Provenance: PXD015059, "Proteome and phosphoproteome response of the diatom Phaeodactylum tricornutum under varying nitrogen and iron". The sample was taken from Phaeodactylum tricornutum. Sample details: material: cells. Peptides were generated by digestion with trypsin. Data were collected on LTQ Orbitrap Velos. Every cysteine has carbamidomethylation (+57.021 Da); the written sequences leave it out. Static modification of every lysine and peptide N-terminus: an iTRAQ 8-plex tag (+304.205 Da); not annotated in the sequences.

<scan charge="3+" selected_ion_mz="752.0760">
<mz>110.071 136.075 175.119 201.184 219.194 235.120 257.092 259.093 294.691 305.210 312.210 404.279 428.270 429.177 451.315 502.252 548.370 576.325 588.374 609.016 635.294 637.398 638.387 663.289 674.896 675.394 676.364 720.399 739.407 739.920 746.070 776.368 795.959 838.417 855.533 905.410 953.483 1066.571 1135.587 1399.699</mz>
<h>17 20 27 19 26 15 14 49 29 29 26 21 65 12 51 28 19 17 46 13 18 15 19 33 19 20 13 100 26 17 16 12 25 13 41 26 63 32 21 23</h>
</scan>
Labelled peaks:
mz,ion
110.071,immonium H
136.075,immonium Y
294.691,y2^2+
305.210,cleaved tag
404.279,b1
428.270,y5^2+
451.315,y1
576.325,b3
588.374,y2
746.070,p-H2O^3+
855.533,y5
953.483,b6
1066.571,b7
1399.699,b10
What it could be:
* VGDYVDIFADPAVHK (prob. 0.90)
PTMs: only the fixed ones
Chemical formula: C90[13C]14H160N24[15N]2O29
Explained intensity: 43%
Bonds covered: 7 of 14
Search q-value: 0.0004
From protein: 60S ribosomal protein L21 (PTTT1_LOCUS7549, A0A8J9S110)
Protein positions: 36-50
Protein's organism: Phaeodactylum tricornutum
Order taken from the database: G2-D3, Y4-D6, F8-D10, P11-V13